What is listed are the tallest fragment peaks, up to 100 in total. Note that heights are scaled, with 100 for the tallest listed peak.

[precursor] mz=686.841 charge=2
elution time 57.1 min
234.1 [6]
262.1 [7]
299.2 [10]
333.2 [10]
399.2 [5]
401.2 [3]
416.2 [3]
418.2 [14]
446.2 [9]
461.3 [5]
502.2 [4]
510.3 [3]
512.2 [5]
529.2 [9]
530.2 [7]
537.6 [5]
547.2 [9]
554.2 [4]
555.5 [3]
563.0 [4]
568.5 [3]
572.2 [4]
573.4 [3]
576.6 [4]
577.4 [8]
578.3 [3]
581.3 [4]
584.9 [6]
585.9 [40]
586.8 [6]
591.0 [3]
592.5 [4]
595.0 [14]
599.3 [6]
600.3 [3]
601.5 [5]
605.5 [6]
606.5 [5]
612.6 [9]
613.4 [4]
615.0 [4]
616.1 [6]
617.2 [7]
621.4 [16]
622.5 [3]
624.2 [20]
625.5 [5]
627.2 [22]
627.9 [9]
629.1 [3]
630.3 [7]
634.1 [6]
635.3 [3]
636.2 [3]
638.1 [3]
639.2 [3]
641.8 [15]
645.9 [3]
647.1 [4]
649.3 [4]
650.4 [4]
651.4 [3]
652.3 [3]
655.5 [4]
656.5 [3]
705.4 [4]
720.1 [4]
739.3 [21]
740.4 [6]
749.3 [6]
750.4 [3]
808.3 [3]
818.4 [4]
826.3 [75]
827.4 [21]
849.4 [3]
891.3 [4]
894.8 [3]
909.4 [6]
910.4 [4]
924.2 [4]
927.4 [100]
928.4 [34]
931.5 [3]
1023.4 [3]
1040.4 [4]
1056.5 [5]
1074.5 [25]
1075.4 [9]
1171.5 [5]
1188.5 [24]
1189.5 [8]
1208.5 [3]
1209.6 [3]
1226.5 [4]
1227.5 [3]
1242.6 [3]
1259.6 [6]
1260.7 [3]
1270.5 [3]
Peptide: IANFTSDYQSVK, 0.99
Mods: none; Bonds covered: 10 of 11; Protein match: Uncharacterized protein (mhp493, Q600G2); Organism: Mesomycoplasma hyopneumoniae; Observed mass: 1371.667 Da; Termini: one end was not made by the enzyme
Annotated peaks: b3 (299.2); y3 (333.2); a4 (418.2); b4 (446.2); y4 (461.3); b5-H2O (529.2); b5 (547.2); y10-H2O++ (585.9); y10++ (595.0); b6-NH3 (617.2); y11-H2O++ (621.4); y5 (624.2); y6 (739.3); y6 isotope (740.4); b7 (749.3); b7 isotope (750.4); y7-H2O (808.3); y7 (826.3); y7 isotope (827.4); y8-H2O (909.4); y8 (927.4); y8 isotope (928.4); b9-NH3 (1023.4); b9 (1040.4); y9-H2O (1056.5); y9 (1074.5); y9 isotope (1075.4); y10-NH3 (1171.5); y10 (1188.5); y10 isotope (1189.5); b11-H2O (1208.5); b11-NH3 (1209.6); b11 (1226.5); b11 isotope (1227.5); y11 (1259.6); y11 isotope (1260.7)

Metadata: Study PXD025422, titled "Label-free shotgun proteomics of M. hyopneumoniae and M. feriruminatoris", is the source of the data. The study covers Mesomycoplasma hyopneumoniae 232 and Mycoplasma feriruminatoris. Experimental condition: strain: 232; material: cells; medium: Hayflick medium without glucose with 0.5% sodium pyruvate; time: 48 h growth. Proteins were subjected to digestion with trypsin. Recorded with CID fragmentation (instrument: LTQ Orbitrap Velos). Fragment m/z values are accurate only to about 0.5.